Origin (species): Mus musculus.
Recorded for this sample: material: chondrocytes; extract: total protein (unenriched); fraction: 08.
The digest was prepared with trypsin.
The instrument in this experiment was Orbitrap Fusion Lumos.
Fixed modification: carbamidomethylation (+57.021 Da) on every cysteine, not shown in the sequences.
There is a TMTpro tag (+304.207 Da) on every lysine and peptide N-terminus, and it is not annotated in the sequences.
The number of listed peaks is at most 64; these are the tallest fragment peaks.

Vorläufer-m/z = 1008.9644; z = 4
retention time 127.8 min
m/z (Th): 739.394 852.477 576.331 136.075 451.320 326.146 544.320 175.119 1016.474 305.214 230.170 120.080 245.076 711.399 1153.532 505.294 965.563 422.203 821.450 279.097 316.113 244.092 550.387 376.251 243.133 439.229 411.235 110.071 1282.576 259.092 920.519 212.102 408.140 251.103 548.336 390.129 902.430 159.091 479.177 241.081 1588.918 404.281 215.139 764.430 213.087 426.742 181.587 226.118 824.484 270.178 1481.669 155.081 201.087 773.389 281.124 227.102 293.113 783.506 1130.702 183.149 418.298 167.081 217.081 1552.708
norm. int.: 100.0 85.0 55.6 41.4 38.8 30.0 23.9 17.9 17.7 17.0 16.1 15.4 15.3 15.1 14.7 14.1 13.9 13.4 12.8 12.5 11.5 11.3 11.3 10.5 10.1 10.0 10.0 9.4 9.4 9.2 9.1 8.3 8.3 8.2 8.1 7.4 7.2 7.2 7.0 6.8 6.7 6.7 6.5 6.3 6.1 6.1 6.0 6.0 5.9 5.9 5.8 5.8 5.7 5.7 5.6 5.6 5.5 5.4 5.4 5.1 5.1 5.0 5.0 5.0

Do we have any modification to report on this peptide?
None to report.

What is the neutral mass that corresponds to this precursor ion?
In daltons, 4031.828, from (m/z − 1.00728) × 4.

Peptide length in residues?
It contains 31 residues.

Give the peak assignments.
imm(H)	110.071
imm(Y)	136.075
y1	175.119
int(EA)	201.087
int(IE-CO)	215.139
int(DE-CO)	217.081
int(EE-H2O)	241.081
int(IE)	243.133
int(QD)	244.092
int(DE)	245.076
int(YD-CO)	251.103
int(EE)	259.092
int(YD)	279.097
int(YE)	293.113
whole tag	305.214
int(DEA)	316.113
b1	376.251
int(EEM)	390.129
int(YDE)	408.140
int(YDEA)	479.177
b2	505.294
y4	544.320
a3	548.336
b3	576.331
a4	711.399
b4	739.394
y6	773.389
a5	824.484
b5	852.477
y7	902.430
b6	965.563
y8	1016.474
y9	1153.532
y10	1282.576
y12	1481.669
y13	1552.708

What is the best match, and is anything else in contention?
1) AEAYLIEEMYDEAIQDYEAAQEHNENDQQIR (99%)